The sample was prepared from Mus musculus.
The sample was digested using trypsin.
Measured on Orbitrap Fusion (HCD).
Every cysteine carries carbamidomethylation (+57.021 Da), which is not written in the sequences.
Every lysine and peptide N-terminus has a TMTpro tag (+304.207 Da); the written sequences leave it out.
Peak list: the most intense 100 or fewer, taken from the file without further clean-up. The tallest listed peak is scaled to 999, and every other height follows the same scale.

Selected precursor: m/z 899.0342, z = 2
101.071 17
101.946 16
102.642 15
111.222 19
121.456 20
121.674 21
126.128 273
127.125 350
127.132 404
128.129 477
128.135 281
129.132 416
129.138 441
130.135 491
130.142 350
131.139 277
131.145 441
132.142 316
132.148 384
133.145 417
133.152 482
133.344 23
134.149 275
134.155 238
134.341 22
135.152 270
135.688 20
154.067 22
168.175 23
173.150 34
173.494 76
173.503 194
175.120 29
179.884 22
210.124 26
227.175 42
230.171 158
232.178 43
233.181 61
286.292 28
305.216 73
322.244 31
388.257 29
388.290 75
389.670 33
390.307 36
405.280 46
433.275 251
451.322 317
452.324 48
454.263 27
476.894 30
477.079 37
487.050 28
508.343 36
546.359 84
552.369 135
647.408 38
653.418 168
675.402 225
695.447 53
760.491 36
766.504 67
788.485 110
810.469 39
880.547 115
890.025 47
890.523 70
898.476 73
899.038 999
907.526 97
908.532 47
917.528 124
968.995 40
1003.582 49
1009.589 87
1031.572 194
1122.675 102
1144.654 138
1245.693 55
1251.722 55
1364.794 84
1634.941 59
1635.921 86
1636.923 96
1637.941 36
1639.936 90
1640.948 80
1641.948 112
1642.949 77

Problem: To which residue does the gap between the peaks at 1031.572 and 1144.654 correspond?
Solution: They sit 113.082 apart, and that matches leucine or isoleucine (L/I) (residue mass 113.084).

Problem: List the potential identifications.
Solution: QLELENLTTK
Match confidence: 0.99

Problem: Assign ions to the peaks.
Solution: 899.04 -> prec^2 | 130.14 -> reporter | 133.15 -> reporter | 128.13 -> reporter | 131.15 -> reporter | 129.14 -> reporter | 133.15 -> reporter | 129.13 -> reporter | 127.13 -> reporter | 132.15 -> reporter | 130.14 -> reporter | 127.13 -> reporter | 451.32 -> y1 | 132.14 -> reporter | 128.14 -> reporter | 131.14 -> reporter | 134.15 -> reporter | 126.13 -> reporter | 135.15 -> reporter | 433.28 -> b1 | 134.16 -> reporter | 675.40 -> b3 | 1031.57 -> b6 | 653.42 -> y3 | 1144.65 -> b7 | 552.37 -> y2 | 917.53 -> b5 | 880.55 -> y5 | 788.49 -> b4 | 1122.68 -> y7 | 1009.59 -> y6 | 546.36 -> b2 | 1364.79 -> y9 | 305.22 -> whole tag | 890.52 -> prec-NH3^2 | 766.50 -> y4 | 1251.72 -> y8 | 1245.69 -> b8 | 1003.58 -> a6 | 452.32 -> y1 isotope | 890.03 -> prec-H2O^2 | 405.28 -> a1 | 647.41 -> a3 | 760.49 -> a4 | 101.07 -> immonium Q